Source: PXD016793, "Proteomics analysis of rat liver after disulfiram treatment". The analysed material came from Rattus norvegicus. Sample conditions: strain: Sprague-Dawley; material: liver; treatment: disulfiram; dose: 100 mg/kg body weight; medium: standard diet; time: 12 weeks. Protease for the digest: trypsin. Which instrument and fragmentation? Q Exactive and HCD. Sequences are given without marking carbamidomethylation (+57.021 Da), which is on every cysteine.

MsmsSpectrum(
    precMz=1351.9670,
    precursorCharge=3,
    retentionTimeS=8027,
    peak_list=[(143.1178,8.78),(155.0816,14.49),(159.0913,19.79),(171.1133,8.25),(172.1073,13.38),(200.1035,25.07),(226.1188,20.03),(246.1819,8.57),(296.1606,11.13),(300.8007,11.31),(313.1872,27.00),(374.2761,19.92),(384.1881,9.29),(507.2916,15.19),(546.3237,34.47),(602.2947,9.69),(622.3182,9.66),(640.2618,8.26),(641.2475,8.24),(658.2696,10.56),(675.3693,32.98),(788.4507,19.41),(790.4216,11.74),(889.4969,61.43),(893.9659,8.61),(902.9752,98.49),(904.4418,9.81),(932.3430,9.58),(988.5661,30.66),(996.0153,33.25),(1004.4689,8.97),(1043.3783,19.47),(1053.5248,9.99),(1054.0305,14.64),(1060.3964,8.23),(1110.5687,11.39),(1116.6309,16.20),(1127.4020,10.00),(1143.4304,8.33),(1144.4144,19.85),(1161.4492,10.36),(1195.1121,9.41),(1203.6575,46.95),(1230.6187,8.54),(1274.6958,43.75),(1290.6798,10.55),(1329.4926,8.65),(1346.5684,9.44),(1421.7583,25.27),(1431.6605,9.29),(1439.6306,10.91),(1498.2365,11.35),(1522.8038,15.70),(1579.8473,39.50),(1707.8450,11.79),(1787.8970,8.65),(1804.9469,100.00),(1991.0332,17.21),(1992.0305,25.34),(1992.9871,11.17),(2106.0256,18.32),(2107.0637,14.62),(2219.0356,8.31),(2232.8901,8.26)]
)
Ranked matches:
  QAIDDDCNQTGQM[+15.9949]TAGLLDWPQGTFASQVTLEGDKVK (99%)
Mods: oxidation on M13
Calculated monoisotopic mass: 4052.8732 Da
Mass error: +1.5 ppm
Bond coverage: 23 of 36
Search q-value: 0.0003
From protein: Electron transfer flavoprotein subunit beta (Etfb, Q68FU3)
Residues: 125-161
Protein's organism: Rattus norvegicus
Order taken from the database: Q1-A2, C7-N8, G11-A15, G16-L18, P21-Q22, G33-D34, V36-K37
Annotation:
y_17	1804.9469
y_17^2+	902.9752
y_8	889.4969
y_11	1203.6575
y_12	1274.6958
y_15	1579.8473
y_5	546.3237
y_18^2+	996.0153
y_6	675.3693
y_9	988.5661
b_3	313.1872
y_18 13C	1992.0305
y_13	1421.7583
b_2	200.1035
internal PQ	226.1188
y_3	374.2761
b_10-17	1144.4144
Imm-W	159.0913
b_9-17	1043.3783
y_7	788.4507
y_19	2106.0256
y_18	1991.0332
y_10	1116.6309
y_14	1522.8038
y_19^2+ 13C	1054.0305
a_2	172.1073
y_15^2+	790.4216
b_3-17	296.1606
b_6	658.2696
b_10	1161.4492
y_19^2+	1053.5248
internal PQGTFA	602.2947
b_8	932.3430
y_22^2+	1195.1121
internal PQGT	384.1881
internal GL-28	143.1178
b_12-17	1329.4926
y_17-17	1787.8970
y_17-18^2+	893.9659
y_2	246.1819
b_10-18	1143.4304
b_6-18	640.2618
b_20-17	2232.8901
internal GL	171.1133
b_6-17	641.2475
b_9	1060.3964